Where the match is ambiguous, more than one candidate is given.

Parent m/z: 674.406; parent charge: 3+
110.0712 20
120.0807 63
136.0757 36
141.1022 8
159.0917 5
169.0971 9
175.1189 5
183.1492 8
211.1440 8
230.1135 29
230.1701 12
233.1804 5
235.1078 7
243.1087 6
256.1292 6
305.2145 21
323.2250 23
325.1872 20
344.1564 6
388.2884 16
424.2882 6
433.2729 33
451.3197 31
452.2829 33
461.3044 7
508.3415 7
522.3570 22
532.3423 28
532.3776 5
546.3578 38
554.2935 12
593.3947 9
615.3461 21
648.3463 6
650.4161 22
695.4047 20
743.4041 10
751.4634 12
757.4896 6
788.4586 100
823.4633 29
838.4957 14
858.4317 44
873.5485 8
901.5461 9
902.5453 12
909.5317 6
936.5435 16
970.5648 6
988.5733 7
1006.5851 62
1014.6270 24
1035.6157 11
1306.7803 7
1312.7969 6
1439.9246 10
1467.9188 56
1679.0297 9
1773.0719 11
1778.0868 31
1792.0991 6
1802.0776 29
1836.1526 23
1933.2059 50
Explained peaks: 230.1135 = y2 +PN, 344.1564 = y3 +N, 554.2935 = y5 +PL, 433.2729 = b1 +[TMTpro]-Q, 532.3423 = b2 +V, 695.4047 = b3 +Y, 823.4633 = b4 +Q, 936.5435 = b5 +I, 1035.6157 = b6 +V, 1467.9188 = b7 +K[TMTpro], 1792.0991 = b10 +PLN, 1439.9246 = a7, 325.1872 = int PLN, 757.4896 = int K[TMTpro]PLN, 136.0757 = immonium Y, 305.2145 = tag ion
Match: [TMTpro]-QVYQIVK[TMTpro]PLNPN
Conf.: very strong, 99%
Runners-up: none close
PTMs: a TMTpro tag on the N-terminus and a TMTpro tag on K7 | Neutral mass: 2020.196 Da | Order not shown by the fragments: P8-L9, P11-N12

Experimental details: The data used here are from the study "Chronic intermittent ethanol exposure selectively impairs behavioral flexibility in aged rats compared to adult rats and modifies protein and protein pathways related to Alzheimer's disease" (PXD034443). Organism of origin: Rattus norvegicus. Sample details: material: hippocampus; time: young adult (8 weeks old at start); tmt mix: ethanol gavage and water gavage rats; fraction: 16. Proteins were subjected to digestion with trypsin. Instrument for these spectra: Q Exactive HF.